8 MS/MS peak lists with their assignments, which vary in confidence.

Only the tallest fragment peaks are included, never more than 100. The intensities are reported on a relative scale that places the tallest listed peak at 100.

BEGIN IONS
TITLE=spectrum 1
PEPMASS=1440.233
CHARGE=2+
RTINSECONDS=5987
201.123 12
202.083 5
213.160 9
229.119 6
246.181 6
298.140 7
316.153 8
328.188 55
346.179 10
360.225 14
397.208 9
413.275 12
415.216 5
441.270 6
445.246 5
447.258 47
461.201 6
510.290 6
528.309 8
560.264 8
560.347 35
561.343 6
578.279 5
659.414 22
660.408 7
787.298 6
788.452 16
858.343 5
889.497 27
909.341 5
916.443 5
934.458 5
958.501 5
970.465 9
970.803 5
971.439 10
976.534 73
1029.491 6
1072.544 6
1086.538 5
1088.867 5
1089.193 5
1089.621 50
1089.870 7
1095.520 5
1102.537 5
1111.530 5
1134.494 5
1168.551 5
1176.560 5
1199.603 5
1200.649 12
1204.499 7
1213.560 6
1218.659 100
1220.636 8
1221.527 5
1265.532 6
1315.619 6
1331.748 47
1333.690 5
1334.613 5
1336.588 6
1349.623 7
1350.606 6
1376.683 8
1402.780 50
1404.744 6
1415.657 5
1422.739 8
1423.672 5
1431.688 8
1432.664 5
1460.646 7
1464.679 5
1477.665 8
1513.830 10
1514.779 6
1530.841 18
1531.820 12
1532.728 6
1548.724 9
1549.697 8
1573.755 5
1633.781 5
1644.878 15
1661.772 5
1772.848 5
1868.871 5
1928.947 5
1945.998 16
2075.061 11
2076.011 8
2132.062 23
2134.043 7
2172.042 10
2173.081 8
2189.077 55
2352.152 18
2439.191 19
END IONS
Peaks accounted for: y2 +VK 246.181; y3 +N 360.225; y4 +S 447.258; y5 +L 560.347; y6 +V 659.414; y7 +E 788.452; y8 +T 889.497; y9 +S 976.534; y10 +L 1089.621; y11 +E 1218.659; y12 +I 1331.748; y13 +A 1402.780; y14 +Q 1530.841; y15 +N 1644.878; y18 +N[-17.0265]GF 1945.998; y19 +E 2075.061; y20 +G 2132.062; y21 +G 2189.077; y22 +Y 2352.152; y22^2 1176.560; y23 +S 2439.191; b2 +LV 213.160; b3 +D 328.188; b4 +I 441.270; b5 +S 528.309; b9 934.458; b13 1349.623; b14 +Q 1477.665; b15 +A 1548.724; b16 +I 1661.772; y11-18 1200.649; y14-17 1513.830; y18-17 1928.947; y19-17^2 1029.491; y21-17 2172.042; y21-17^2 1086.538; b5-18 510.290; b9-18 916.443; b14-17 1460.646; b17-18 1772.848; a4 413.275; a16 1633.781; prec-17^2 1431.688; int(IS) 201.123; int(SN) 202.083; int(DI) 229.119; int(DIS-18) 298.140; int(DIS) 316.153
Proposed sequence: LVDISYGGEN[-17.0265]GFNQAIELSTEVLSNVK
Reliability: likely
Other contenders: -
Measured neutral mass: 2878.451 Da

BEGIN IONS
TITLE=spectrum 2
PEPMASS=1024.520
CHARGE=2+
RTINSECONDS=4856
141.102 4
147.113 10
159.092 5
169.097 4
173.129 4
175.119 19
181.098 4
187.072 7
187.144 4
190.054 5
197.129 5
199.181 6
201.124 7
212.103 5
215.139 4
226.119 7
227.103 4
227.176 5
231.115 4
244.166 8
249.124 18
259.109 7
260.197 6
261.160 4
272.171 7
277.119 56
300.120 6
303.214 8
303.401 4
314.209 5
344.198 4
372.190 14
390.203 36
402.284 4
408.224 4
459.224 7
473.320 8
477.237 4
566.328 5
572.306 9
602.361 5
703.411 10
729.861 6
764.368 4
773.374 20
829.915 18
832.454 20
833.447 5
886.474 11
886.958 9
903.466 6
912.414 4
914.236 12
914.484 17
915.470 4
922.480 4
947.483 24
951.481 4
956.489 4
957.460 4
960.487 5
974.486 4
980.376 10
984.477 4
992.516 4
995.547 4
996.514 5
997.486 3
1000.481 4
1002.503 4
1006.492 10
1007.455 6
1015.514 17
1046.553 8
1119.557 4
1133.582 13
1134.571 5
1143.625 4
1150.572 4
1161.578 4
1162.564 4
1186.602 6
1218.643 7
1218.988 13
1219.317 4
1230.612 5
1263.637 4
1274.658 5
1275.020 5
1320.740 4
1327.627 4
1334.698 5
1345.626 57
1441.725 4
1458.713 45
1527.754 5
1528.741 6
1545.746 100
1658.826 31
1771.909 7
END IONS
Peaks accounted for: y1 +R 175.119; y2 +K 303.214; y3 +V 402.284; y4 +A 473.320; y5 +E 602.361; y7 +ET 832.454; y8 +D 947.483; y9 +V 1046.553; y10 +S 1133.582; y11 +D[-18.0106] 1230.612; y13 +LD 1458.713; y13^2 729.861; y14 +S 1545.746; y14^2 773.374; y15 +L 1658.826; y15^2 829.915; y16 +L 1771.909; b2 +EF 277.119; b3 +L 390.203; b6 +LSL 703.411; b12 1345.626; y14-18^2 764.368; y17-17^2 951.481; b2-18 259.109; b3-18 372.190; b5-18 572.306; b9-18 984.477; a2 249.124; prec-18^2 1015.514; int(LS-28) 173.129; int(LL-28) 199.181; int(LS) 201.124; int(LL) 227.176; int(FL) 261.160; int(LLS) 314.209
Proposed sequence: EFLLSLDD[-18.0106]SVDETEAVKR
Reliability: likely
Other contenders: EFLLSLD[-18.0106]DSVDETEAVKR (unlikely)
Protein match: Serrate RNA effector molecule homolog (SRRT, Q9BXP5) | Measured neutral mass: 2047.025 Da

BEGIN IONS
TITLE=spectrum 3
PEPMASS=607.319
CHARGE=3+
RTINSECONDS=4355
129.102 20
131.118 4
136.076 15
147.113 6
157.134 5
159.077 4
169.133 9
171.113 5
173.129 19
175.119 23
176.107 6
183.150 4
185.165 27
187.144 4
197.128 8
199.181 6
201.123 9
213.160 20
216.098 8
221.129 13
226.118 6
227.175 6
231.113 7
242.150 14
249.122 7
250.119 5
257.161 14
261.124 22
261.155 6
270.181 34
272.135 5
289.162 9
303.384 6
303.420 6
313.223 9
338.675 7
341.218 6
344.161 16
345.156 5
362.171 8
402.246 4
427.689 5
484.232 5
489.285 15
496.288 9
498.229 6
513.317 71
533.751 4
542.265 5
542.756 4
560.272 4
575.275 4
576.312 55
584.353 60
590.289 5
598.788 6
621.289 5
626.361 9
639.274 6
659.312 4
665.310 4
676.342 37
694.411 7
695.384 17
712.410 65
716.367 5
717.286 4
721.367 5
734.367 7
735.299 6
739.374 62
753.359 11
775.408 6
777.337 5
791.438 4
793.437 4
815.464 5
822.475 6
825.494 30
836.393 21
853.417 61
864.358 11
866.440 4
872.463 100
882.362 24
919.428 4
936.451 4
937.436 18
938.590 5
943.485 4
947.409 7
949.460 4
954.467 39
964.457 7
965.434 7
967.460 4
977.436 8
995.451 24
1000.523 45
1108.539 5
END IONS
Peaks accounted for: y1 +R 175.119; y4 +PLQ 513.317; y4^2 257.161; y5 +A 584.353; y6 +Q 712.410; y7 +L 825.494; b6 735.299; b7 +F 882.362; b8 +L 995.451; b8^2 498.229; b9 +L 1108.539; y4-17 496.288; y6-17 695.384; b6-18 717.286; b7-18 864.358; b8-18 977.436; a8 967.460
Proposed sequence: SC[+57.0215]KD[+14.0157]ETFLLQAPLQR
Reliability: unlikely
Other contenders: SC[+57.0215]KDE[+14.0157]TFLLQAPLQR (unlikely); SC[+57.0215]K[+14.0157]DETFLLQAPLQR (unlikely)
Protein match: Transcription initiation factor TFIID subunit 4 (TAF4, O00268) | Measured neutral mass: 1818.935 Da

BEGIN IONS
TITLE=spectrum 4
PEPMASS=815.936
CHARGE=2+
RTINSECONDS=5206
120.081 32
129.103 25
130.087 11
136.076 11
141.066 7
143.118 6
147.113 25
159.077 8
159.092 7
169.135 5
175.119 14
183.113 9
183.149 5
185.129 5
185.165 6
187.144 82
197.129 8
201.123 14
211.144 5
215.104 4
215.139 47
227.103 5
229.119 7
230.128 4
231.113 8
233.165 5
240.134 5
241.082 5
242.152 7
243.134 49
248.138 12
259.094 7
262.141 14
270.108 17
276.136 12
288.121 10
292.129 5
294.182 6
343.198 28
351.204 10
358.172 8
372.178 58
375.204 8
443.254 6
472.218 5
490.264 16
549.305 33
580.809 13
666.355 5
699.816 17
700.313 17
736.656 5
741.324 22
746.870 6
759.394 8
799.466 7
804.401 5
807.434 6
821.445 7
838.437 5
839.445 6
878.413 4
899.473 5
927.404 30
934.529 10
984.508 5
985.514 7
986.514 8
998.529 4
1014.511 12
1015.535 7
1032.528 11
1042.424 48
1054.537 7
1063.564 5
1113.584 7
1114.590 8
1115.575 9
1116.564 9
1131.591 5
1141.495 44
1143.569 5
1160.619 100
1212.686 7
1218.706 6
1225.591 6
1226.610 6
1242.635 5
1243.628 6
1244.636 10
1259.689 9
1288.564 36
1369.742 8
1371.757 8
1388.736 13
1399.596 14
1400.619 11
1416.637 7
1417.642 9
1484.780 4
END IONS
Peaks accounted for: y1 +K 147.113; y2 +D 262.141; y7 821.445; y8 +L 934.529; y9 +E 1063.564; y10 +P 1160.619; y10^2 580.809; y11 +V 1259.689; y12 +E 1388.736; y13^2 +E 759.394; b2 +IE 243.134; b3 +E 372.178; b11 1218.706; b12 +E[+21.9819] 1369.742; y1-18 129.103; y1-17 130.087; y7-17 804.401; a2 215.139
Proposed sequence: IEEVPELPLVVEDK with a sodium ion in place of a proton (+21.982 Da) (unlocalised)
Reliability: probable
Other contenders: -
Protein match: Large ribosomal subunit protein uL4 (RPL4, P36578) | Measured neutral mass: 1629.857 Da

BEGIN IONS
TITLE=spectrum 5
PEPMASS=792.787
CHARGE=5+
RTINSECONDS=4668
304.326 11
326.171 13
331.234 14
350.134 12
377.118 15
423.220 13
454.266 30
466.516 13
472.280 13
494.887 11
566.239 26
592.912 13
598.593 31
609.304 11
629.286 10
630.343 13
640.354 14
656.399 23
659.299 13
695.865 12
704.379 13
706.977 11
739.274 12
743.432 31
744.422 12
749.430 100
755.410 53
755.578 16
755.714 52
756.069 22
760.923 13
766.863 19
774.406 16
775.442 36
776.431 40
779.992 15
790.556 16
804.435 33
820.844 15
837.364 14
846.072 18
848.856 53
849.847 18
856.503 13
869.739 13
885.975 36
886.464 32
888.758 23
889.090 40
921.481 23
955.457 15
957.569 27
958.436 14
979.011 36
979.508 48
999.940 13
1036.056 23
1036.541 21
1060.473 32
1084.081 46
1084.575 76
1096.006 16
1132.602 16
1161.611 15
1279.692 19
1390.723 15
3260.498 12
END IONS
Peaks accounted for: no assignments
Proposed sequence: unidentified
Measured neutral mass: 3958.899 Da

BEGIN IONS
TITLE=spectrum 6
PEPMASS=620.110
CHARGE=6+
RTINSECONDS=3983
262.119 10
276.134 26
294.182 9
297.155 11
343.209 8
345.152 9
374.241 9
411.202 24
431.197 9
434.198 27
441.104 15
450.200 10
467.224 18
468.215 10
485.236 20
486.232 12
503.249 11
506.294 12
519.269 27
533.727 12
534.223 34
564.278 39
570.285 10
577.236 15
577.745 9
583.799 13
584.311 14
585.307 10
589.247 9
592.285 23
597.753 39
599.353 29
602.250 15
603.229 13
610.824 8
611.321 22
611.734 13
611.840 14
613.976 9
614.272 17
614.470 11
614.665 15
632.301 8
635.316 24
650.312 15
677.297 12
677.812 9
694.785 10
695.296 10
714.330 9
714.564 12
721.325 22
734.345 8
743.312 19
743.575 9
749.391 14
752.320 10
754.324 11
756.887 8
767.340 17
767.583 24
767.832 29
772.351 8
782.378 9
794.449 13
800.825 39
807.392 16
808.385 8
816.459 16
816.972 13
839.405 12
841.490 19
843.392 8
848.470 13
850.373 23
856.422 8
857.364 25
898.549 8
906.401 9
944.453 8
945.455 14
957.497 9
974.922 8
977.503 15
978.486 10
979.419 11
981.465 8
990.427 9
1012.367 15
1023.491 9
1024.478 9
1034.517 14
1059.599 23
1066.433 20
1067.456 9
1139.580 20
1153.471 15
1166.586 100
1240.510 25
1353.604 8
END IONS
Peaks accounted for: y4 592.285; y5 +E 721.325; y6 +E 850.373; y7 +E 979.419; y8 +S 1066.433; y8^2 533.727; y9 +S 1153.471; y9^2 577.236; y10 +S 1240.510; y11 +L 1353.604; y11^2 677.297; y15^2 906.401; y16^2 +H 974.922; y25^3 990.427; b5 503.249; b6 +F 650.312; b3-18 297.155; b5-18 485.236; b6-18 632.301
Proposed sequence: QSVTSFPDADAFHHQVHDDDLLSSSEEEC[+57.0215]KD[+14.0157]R
Reliability: unlikely
Other contenders: QSVTSFPDADAFHHQVHDDDLLSSSEEEC[+57.0215]K[+14.0157]DR (unlikely)
Measured neutral mass: 3714.616 Da

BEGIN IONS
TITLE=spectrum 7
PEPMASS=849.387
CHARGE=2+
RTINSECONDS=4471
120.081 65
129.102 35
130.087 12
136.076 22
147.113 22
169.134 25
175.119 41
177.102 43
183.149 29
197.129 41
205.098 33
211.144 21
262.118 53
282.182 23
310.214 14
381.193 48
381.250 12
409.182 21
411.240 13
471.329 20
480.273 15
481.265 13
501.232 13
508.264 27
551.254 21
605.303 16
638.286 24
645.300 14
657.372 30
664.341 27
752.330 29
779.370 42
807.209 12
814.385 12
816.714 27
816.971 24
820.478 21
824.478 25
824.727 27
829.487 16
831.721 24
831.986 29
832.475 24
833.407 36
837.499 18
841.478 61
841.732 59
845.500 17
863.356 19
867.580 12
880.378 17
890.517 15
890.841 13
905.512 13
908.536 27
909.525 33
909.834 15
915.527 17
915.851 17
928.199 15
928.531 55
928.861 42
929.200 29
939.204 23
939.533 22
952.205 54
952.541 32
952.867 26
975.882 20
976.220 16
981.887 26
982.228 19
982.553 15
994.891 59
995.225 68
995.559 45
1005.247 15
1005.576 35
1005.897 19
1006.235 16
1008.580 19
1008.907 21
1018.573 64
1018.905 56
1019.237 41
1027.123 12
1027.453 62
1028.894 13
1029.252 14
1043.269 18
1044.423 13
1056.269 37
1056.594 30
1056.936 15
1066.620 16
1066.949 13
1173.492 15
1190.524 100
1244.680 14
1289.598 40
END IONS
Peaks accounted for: y1 +K 147.113; y5 501.232; y6 +H 638.286; y7 +N 752.330; y8 +Q 880.378; y9 +F 1027.453; y10 +Y 1190.524; y11 +V 1289.598; y11^2 645.300; b2 +GF 205.098; b3 +G 262.118; b4 +F 409.182; b5 +V 508.264; y1-18 129.102; y1-17 130.087; y8-17 863.356; y10-17 1173.492; a2 177.102; a4 381.193; immonium F 120.081; immonium Y 136.076
Proposed sequence: GFGFVYFQNHDAAD[-18.0106]K
Reliability: possible
Other contenders: GFGFVYFQNHD[-18.0106]AADK (possible)
Protein match: Heterogeneous nuclear ribonucleoprotein A0 (HNRNPA0, Q13151) | Measured neutral mass: 1696.759 Da

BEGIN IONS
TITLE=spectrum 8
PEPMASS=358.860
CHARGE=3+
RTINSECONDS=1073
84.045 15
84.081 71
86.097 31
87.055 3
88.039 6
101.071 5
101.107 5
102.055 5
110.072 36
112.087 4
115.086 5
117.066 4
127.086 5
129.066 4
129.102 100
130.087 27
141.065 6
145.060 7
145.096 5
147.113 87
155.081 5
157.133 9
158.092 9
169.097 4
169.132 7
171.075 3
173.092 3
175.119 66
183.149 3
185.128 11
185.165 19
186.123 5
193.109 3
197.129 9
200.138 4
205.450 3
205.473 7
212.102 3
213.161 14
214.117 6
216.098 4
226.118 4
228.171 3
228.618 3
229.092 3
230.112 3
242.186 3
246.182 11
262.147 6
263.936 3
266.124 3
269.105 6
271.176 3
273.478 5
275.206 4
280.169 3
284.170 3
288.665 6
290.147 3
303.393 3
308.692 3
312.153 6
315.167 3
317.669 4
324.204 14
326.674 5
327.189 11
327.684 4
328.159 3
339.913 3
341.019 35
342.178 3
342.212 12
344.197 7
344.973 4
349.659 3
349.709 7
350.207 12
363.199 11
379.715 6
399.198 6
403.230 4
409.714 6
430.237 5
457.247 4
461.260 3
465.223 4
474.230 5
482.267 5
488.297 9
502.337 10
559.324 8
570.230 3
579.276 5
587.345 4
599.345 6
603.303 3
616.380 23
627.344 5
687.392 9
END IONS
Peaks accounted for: y1 +K 147.113; y5 488.297; y6 +A 559.324; y6^2 280.169; y8 +GA 687.392; y8^2 344.197; y9^2 +A 379.715; y10^2 +T 430.237; b2 +SG 145.060; b3 +A 216.098; y1-18 129.102; y1-17 130.087; y2-18 186.123; y11-17^2 457.247; a2 117.066; immonium K-17 84.081; immonium K 101.107
Proposed sequence: SGATAGAAGGR[+14.0157]GK
Reliability: probable
Other contenders: -
Mods: methylation on R11 | Explained intensity: 36% | Protein match: T-complex protein 1 subunit delta (CCT4, P50991) | Measured neutral mass: 1073.558 Da | Order not shown by the fragments: S1-G2, G6-A7, G9-G12

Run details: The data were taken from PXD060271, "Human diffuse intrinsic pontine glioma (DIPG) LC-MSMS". The sample analysed here came from Homo sapiens. Proteins were proteolysed with trypsin. Run on Q Exactive HF, fragmented with HCD.